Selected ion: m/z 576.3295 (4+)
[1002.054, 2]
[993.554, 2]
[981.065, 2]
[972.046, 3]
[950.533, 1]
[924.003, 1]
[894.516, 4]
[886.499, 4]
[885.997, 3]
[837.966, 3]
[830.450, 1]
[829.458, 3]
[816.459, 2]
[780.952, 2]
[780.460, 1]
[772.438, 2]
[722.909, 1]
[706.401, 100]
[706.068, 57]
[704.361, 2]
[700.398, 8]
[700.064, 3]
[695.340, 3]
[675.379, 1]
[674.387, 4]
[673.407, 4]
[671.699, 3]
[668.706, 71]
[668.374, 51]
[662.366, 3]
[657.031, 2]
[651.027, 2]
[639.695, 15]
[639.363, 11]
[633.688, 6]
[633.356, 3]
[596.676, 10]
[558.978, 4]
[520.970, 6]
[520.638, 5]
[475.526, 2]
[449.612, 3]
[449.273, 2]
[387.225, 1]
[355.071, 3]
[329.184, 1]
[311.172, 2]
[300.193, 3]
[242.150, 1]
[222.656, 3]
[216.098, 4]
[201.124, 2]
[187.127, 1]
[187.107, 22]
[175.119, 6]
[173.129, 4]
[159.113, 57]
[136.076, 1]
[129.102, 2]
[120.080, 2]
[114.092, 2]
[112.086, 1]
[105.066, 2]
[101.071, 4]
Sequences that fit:
1. SVLSQLDVDRVLGFVTEIRR | 0.99
Bonds covered: 10 of 19
Protein match: CvpA family protein (Amuc_1898, B2UNJ6)
Location: 262-281
Organism: Akkermansia muciniphila
Precursor neutral mass: 2301.289 Da
Annotated peaks: y18^3+ isotope at 706.401; y17^3+ isotope at 668.706; a2 at 159.113; y18^3+ at 706.068; y17^3+ at 668.374; b2 at 187.107; y16^3+ isotope at 639.695; y16^3+ at 639.363; y15^3+ at 596.676; y1 at 175.119; y13^3+ isotope at 520.970; y13^3+ at 520.638; y14^3+ at 558.978; y5 at 674.387; int(LS-CO) at 173.129; int(SQ) at 216.098; y15-NH3^2+ isotope at 886.499; y11^2+ at 673.407; immonium Q at 101.071; y15^2+ at 894.516; y14-NH3^2+ at 829.458; b3 at 300.193; y3^2+ at 222.656; y14^2+ at 837.966; y15-NH3^2+ at 885.997; y11^3+ isotope at 449.612; int(LS) at 201.124; immonium F at 120.080; y17^2+ at 1002.054; y11^3+ at 449.273; int(QL) at 242.150; immonium R-NH3 at 112.086; y5-NH3^2+ at 329.184; b4 at 387.225; y13^2+ at 780.460

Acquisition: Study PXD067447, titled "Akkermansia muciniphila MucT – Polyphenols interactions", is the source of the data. Material from Akkermansia muciniphila ATCC BAA-835 was analysed. Sample conditions: strain: MucT (ATCC BAA-835); material: cells; medium: basal medium; treatment: vehicle control; time: 21 h. The protease used was trypsin. Instrument: Orbitrap Exploris 480 (fragmentation by HCD).